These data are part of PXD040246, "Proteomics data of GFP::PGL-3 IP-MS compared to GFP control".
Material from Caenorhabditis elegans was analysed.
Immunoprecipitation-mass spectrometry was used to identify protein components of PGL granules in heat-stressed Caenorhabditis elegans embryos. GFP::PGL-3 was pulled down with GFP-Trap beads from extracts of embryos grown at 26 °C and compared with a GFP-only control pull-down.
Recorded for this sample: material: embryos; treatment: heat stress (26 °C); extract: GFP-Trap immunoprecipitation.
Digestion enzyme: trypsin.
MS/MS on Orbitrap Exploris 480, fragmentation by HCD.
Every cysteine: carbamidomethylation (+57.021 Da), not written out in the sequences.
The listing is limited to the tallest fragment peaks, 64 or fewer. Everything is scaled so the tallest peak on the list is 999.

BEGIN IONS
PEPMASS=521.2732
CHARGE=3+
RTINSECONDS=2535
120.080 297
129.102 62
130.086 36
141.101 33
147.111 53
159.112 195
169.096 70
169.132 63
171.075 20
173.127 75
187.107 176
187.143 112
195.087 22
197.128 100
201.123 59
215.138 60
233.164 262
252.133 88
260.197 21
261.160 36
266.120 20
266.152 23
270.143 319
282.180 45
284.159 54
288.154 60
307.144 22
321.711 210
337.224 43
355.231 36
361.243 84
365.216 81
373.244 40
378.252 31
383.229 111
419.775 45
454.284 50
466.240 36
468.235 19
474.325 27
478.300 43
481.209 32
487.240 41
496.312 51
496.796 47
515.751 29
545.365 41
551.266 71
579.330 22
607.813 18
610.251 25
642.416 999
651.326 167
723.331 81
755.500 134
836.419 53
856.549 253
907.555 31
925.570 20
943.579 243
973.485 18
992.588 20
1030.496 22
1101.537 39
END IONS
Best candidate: FISLAGHILESSCK, 99%
Chemical formula: C69H112N18O21S
Theoretical neutral mass: 1560.7970 Da
Mass error: +0.5 ppm
Share of listed intensity explained: 24%
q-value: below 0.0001
Protein: TIP41-like protein (C02C2.6, P34274)
Observed mass: 1560.798 Da
Residues the ladder does not order: F1-I2
Fragment assignments: {"imm F": 120.080, "y1-H2O": 129.102, "y1-NH3": 130.086, "y1": 147.111, "a2": 233.164, "b2": 261.160, "y2": 307.144, "y4": 481.209, "y8++": 487.240, "y9++": 515.751, "y10++": 551.266, "y11++": 607.813, "y5": 610.251, "y12++": 651.326, "y6": 723.331, "y7": 836.419, "y8": 973.485, "y9": 1030.496, "y10": 1101.537}